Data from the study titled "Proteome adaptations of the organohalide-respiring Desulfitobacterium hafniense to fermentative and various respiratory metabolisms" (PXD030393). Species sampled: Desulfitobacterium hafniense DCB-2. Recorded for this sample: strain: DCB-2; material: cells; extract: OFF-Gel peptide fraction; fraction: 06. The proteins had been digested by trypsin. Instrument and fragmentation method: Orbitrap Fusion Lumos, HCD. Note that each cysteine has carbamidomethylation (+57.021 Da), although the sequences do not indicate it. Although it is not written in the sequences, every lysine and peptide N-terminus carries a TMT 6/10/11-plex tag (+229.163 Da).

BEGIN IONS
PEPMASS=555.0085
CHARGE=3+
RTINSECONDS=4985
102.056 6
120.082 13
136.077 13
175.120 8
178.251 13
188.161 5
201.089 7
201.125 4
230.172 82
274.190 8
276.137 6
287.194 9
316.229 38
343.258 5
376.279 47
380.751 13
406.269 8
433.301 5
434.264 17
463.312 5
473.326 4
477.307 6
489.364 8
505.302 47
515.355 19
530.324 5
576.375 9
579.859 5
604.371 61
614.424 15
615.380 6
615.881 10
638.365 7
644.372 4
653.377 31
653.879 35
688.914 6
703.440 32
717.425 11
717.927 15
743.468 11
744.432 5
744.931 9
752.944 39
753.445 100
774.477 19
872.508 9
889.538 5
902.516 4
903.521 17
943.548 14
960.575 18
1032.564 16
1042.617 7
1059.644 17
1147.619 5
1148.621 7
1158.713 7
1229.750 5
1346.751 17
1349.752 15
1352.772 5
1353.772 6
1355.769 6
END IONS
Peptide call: GFAVVAEEVRK
Confidence in the match: 99%
Not ruled out: none
Modified residues: only the fixed ones; Elemental formula: C70[13C]8H129N17[15N]2O20; Precursor mass error: +10.0 ppm; Matched intensity: 59%; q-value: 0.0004; Measured neutral mass: 1662.004 Da
Peak identities:
230.172 cleaved tag
604.371 b4
505.302 b3
376.279 y1
316.229 y3++
703.440 b5
774.477 b6
515.355 y2-NH3
960.575 y6
903.521 b7
1059.644 y7
434.264 b2
1032.564 b8
614.424 y3-NH3
943.548 y6-NH3
120.082 F immonium
380.751 y4++
743.468 y4-NH3
287.194 b1
872.508 y5-NH3
576.375 a4
406.269 a2
1042.617 y7-NH3
1158.713 y8
201.089 internal-AE
477.307 a3
688.914 y10++
615.380 y9++
102.056 E immonium
530.324 y7++
1229.750 y9
579.859 y8++
889.538 y5
644.372 b10++